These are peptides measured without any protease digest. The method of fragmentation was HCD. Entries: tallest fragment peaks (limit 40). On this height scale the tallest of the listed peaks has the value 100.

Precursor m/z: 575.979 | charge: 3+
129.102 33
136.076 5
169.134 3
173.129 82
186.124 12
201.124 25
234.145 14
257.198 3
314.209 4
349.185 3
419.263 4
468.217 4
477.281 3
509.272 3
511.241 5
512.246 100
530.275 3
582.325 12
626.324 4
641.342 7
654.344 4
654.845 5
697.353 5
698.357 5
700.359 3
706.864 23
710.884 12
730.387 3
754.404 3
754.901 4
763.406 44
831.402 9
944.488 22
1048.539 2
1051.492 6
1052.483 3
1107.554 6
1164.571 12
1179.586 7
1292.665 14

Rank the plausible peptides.
SLLMERLSVDYGKKS
Est. probability: 99%

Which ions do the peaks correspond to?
{"234.145": "y(2)", "419.263": "y(4)", "582.325": "y(5)", "697.353": "y(6)", "641.342": "y(11)(2+)", "706.864": "y(12)(2+)", "763.406": "y(13)(2+)", "509.272": "y(13)(3+)", "201.124": "b(2)", "314.209": "b(3)", "730.387": "b(6)", "654.344": "b(11)(2+)", "698.357": "y(12)-NH3(2+)", "754.404": "y(13)-H2O(2+)", "754.901": "y(13)-NH3(2+)", "173.129": "a(2)", "186.124": "internal-GK", "257.198": "internal-KK", "349.185": "internal-YGK", "477.281": "internal-YGKK", "530.275": "internal-LMER", "136.076": "immonium Y", "654.845": "b(11)(2+) isotope"}